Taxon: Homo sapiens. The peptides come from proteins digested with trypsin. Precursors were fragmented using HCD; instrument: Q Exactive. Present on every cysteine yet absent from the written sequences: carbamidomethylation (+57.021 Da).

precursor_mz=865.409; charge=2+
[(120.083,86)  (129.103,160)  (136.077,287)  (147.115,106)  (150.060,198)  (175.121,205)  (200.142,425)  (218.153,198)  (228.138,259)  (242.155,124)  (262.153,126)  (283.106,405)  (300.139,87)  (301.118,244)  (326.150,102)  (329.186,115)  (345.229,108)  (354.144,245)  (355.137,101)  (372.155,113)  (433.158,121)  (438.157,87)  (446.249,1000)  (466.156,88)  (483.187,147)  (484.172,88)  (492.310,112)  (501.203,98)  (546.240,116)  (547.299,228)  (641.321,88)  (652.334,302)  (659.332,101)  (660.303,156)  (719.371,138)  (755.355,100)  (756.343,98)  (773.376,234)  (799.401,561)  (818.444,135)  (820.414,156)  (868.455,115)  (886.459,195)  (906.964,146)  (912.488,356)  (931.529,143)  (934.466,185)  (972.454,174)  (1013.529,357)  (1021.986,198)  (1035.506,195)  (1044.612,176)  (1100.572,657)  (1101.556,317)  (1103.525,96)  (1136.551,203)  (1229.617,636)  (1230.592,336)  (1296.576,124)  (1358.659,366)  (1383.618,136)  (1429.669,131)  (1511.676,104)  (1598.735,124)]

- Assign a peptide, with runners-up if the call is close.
  * EGNAEESTLFCFAVR, probability 99%

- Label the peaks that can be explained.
  175.12 → y1
345.23 → y3
652.33 → y5
799.40 → y6
912.49 → y7
1013.53 → y8
1100.57 → y9
1229.62 → y10
1358.66 → y11
301.12 → b3
372.16 → b4
501.20 → b5
283.11 → b3-H2O
354.14 → b4-H2O
483.19 → b5-H2O
484.17 → b5-NH3
120.08 → imm F

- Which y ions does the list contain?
  y1, y3, y5, y6, y7, y8, y9, y10 and y11.

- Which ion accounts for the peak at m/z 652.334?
  m/z 652.334 is identified as y5, representing the last 5 residues (CFAVR), charge 1+.